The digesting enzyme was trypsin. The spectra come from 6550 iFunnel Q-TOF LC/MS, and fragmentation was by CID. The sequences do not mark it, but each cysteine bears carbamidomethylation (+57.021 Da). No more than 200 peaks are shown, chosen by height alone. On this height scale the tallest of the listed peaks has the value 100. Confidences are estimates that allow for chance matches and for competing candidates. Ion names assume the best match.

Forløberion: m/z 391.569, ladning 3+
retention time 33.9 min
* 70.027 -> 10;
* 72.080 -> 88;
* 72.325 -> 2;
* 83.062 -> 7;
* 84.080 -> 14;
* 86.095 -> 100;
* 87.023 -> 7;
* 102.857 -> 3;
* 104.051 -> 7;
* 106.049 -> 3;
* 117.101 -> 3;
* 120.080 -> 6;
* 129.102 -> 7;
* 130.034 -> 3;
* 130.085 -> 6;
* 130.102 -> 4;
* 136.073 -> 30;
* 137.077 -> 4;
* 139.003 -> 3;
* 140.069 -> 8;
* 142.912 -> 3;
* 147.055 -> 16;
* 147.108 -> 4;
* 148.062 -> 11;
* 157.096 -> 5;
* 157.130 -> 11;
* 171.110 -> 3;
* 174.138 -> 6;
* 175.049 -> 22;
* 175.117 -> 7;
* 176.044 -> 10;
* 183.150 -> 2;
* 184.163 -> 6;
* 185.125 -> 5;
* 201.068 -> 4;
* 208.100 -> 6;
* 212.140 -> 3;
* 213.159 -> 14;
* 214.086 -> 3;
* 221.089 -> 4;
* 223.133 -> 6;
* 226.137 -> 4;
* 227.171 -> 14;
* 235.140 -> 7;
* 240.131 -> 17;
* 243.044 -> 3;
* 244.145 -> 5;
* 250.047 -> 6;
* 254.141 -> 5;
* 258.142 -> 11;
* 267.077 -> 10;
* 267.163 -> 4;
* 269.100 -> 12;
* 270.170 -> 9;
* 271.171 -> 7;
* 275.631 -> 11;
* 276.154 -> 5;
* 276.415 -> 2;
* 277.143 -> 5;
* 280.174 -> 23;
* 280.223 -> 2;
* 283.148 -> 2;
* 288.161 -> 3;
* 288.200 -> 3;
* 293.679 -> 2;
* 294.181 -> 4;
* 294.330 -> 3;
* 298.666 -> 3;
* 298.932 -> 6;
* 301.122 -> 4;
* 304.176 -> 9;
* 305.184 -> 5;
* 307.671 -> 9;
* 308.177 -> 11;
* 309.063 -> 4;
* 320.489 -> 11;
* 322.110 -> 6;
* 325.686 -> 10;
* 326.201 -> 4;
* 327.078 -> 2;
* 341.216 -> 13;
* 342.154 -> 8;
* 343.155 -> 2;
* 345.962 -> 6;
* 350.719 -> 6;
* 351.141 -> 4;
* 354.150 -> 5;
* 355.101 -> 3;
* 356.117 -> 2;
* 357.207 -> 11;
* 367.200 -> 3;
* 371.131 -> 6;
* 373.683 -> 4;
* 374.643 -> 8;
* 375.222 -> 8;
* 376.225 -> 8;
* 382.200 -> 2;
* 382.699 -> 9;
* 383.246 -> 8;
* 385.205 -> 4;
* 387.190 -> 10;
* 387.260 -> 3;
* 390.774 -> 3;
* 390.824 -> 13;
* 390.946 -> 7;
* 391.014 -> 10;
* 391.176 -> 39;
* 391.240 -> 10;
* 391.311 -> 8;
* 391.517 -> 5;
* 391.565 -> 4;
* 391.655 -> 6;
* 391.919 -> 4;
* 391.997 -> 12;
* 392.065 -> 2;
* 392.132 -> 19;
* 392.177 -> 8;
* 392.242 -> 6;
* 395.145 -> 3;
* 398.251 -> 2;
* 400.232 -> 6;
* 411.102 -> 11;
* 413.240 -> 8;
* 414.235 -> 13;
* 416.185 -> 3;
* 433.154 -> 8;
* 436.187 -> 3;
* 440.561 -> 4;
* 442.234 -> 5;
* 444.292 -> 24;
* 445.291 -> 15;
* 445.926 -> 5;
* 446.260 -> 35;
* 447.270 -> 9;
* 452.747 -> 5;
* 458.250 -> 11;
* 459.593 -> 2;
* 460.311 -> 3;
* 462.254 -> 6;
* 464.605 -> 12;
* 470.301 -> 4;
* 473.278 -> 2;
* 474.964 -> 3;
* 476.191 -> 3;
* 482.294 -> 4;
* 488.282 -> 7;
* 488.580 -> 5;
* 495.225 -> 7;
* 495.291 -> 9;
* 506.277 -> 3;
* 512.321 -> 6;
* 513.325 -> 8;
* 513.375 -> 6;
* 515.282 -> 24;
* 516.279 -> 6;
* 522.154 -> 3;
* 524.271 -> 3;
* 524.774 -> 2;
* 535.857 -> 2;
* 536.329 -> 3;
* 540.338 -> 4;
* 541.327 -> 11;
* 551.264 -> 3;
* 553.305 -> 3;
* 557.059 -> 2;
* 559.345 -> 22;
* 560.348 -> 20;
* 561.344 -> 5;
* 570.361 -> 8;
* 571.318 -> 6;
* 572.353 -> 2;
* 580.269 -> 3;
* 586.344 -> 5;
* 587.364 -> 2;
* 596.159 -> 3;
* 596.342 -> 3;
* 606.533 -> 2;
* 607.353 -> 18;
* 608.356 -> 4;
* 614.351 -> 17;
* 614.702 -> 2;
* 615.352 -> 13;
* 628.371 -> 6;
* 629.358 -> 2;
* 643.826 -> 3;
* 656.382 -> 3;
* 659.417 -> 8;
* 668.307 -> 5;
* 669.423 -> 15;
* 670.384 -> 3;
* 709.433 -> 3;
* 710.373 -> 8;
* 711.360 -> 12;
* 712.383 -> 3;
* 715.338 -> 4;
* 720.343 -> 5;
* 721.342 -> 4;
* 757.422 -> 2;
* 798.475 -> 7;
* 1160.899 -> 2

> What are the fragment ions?
72.080 imm V
84.080 imm K-NH3
86.095 imm L/I
129.102 y1-H2O
130.085 y1-NH3
212.140 b2-H2O
258.142 b5++
276.154 y2
280.174 y5++
357.207 y3-H2O
375.222 y3
385.205 int(EGVV)
391.565 parent+++
413.240 int(LAVE)
414.235 int(KEGV)
446.260 y4
515.282 b5
536.329 y10++
541.327 y5-H2O
559.345 y5
596.342 b6-H2O
614.351 b6
615.352 b6 M+1
709.433 b7-H2O
798.475 b8

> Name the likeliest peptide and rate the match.
TKEGVVLAVEK
Chance of being right: 98%

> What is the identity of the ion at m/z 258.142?
At m/z 258.142 the ion is b5++, which denotes the first 5 residues (TKEGV), charge 2+.

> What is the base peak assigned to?
Peak m/z 86.095 -> imm L/I: the immonium ion of leucine or isoleucine.

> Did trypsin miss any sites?
The sequence shows 1: after K2.